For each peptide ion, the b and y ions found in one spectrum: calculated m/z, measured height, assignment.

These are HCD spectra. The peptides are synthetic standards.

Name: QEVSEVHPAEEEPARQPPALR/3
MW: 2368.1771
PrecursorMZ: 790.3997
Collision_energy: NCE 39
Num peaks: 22
175.119 43 y1
258.108 27 b2
288.203 3 y2
357.177 12 b3
419.256 2 y7²⁺
456.293 4 y4
503.301 29 y9²⁺
553.346 31 y5
567.823 11 y10²⁺
573.251 4 b5
632.344 12 y11²⁺
681.404 12 y6
696.865 6 y12²⁺
732.384 11 y13²⁺
780.910 100 y14²⁺
809.379 1 b7
849.440 31 y15²⁺
898.974 10 y16²⁺
1005.595 6 y9
1007.011 13 y18²⁺
1056.545 8 y19²⁺
1134.638 2 y10

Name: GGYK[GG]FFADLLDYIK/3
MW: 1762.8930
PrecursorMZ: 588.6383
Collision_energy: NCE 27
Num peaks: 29
115.050 6 b2
147.113 15 y1
260.197 6 y2
278.114 6 b3
326.189 3 y5²⁺
382.731 9 y6²⁺
407.698 6 b6²⁺
423.260 14 y3
440.245 3 y7²⁺
443.216 6 b7²⁺
475.763 3 y8²⁺
500.730 8 b8²⁺
520.251 21 b4
538.287 59 y4
549.297 4 y9²⁺
622.832 3 y10²⁺
651.371 100 y5
667.320 43 b5
743.901 15 y11²⁺
764.455 39 y6
814.388 34 b6
825.432 9 y12²⁺
879.482 91 y7
885.425 14 b7
950.519 64 y8
1000.452 42 b8
1097.588 12 y9
1113.536 14 b9
1244.656 3 y10

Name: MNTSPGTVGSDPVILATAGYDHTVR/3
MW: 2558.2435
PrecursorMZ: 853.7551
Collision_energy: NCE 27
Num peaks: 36
175.119 4 y1
246.091 18 b2
347.138 13 b3
375.235 1 y3
424.206 1 y7²⁺
434.170 9 b4
459.725 2 y8²⁺
510.249 2 y9²⁺
512.294 6 y4
545.767 2 y10²⁺
602.309 3 y11²⁺
627.321 3 y5
658.852 2 y12²⁺
689.292 2 b7
756.912 9 y14²⁺
788.361 3 b8
790.384 4 y6
814.426 2 y15²⁺
847.406 25 y7
857.942 4 y16²⁺
886.452 24 y17²⁺
918.443 10 y8
935.987 9 y18²⁺
986.510 3 y19²⁺
1015.021 8 y20²⁺
1019.490 15 y9
1063.547 100 y21²⁺
1090.528 14 y10
1107.063 10 y22²⁺
1157.587 5 y23²⁺
1203.612 11 y11
1243.562 3 b13
1316.696 4 y12
1356.646 1 b14
1512.817 11 y14
1771.897 1 y17

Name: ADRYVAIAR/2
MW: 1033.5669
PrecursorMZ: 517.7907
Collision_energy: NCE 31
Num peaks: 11
175.119 36 y1
187.071 6 b2
246.156 4 y2
343.172 15 b3
424.759 100 y7²⁺
430.277 18 y4
529.346 17 y5
676.341 16 b6
692.409 21 y6
789.425 21 b7
860.462 18 b8